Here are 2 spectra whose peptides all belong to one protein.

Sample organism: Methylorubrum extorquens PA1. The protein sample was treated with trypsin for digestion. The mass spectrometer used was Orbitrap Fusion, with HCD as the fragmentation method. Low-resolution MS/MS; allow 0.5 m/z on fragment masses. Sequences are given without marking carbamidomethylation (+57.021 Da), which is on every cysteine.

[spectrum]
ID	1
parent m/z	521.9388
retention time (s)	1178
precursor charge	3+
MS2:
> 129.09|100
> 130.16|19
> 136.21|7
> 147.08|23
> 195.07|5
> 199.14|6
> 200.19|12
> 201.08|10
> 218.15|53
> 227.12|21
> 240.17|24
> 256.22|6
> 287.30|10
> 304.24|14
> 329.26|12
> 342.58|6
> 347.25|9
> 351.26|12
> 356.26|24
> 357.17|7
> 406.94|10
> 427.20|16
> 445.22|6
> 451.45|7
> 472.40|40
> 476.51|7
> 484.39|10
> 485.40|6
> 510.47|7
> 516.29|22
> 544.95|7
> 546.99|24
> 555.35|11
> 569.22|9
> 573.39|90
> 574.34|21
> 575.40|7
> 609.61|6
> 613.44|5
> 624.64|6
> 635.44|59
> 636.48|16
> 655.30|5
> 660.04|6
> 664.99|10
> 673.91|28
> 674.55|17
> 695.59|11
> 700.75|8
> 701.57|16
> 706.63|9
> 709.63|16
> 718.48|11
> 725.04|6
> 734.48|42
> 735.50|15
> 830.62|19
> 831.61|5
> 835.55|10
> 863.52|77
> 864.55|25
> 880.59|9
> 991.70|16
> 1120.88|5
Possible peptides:
#1 VRTDYVEKPEEAK - 99%
Annotation: [(129.09, "b2²⁺ or y1-H2O"), (136.21, "immonium Y"), (147.08, "y1"), (200.19, "y2-H2O"), (218.15, "y2"), (256.22, "b2"), (287.30, "y5²⁺"), (329.26, "a3 or y3-H2O"), (347.25, "y3"), (351.26, "y6²⁺"), (406.94, "b10³⁺ or y7-H2O²⁺"), (472.40, "b4"), (476.51, "y4"), (516.29, "precursor-H2O³⁺"), (544.95, "b9²⁺"), (546.99, "y9²⁺"), (555.35, "y5-H2O"), (573.39, "y5"), (574.34, "y5 isotope"), (609.61, "b10²⁺"), (635.44, "b5"), (636.48, "b5 isotope"), (655.30, "y11²⁺"), (664.99, "b11-H2O²⁺"), (673.91, "b11²⁺"), (701.57, "y6"), (709.63, "b12²⁺"), (734.48, "b6"), (735.50, "b6 isotope"), (830.62, "y7"), (831.61, "y7 isotope"), (863.52, "b7"), (864.55, "b7 isotope"), (991.70, "b8")]

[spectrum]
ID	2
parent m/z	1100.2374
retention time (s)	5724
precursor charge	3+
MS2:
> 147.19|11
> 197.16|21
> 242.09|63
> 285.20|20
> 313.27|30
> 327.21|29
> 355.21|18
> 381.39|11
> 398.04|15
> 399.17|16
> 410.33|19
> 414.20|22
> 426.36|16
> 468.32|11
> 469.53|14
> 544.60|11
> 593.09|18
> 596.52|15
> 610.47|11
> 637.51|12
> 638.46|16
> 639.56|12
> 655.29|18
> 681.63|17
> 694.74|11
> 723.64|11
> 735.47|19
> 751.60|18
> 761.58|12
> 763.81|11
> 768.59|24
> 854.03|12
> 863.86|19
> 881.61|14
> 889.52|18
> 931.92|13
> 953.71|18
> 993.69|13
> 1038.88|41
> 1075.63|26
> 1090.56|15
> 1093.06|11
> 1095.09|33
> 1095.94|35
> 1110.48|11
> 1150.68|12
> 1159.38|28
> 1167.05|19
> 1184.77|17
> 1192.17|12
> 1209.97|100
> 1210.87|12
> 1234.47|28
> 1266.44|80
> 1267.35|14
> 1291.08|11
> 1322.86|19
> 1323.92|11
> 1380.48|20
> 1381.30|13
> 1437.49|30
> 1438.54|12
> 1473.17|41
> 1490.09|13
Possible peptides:
#1 AGLLANDIITQIDEDQVQGLTLNQAVDKM(ox)R - 99%
Annotation: [(242.09, "b3"), (355.21, "b4"), (426.36, "b5"), (596.52, "y10²⁺"), (637.51, "b7-H2O"), (638.46, "b7-NH3"), (655.29, "b7"), (681.63, "y12²⁺"), (735.47, "y6"), (751.60, "b8-NH3"), (768.59, "b8"), (881.61, "b9"), (1038.88, "y18²⁺"), (1090.56, "y9"), (1095.09, "y19²⁺"), (1159.38, "y20²⁺"), (1209.97, "y21²⁺"), (1266.44, "y22²⁺"), (1322.86, "y23²⁺"), (1380.48, "y24²⁺"), (1437.49, "y25²⁺"), (1473.17, "y26²⁺")]

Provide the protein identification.
Peptidase S41 (BK022_26465, A0A1S1NZK6).

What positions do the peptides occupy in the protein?
VRTDYVEKPEEAK (53-65), AGLLANDIITQIDEDQVQGLTLNQAVDKMR (129-158).

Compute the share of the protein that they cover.
Out of 440 residues, 43; that is 10%.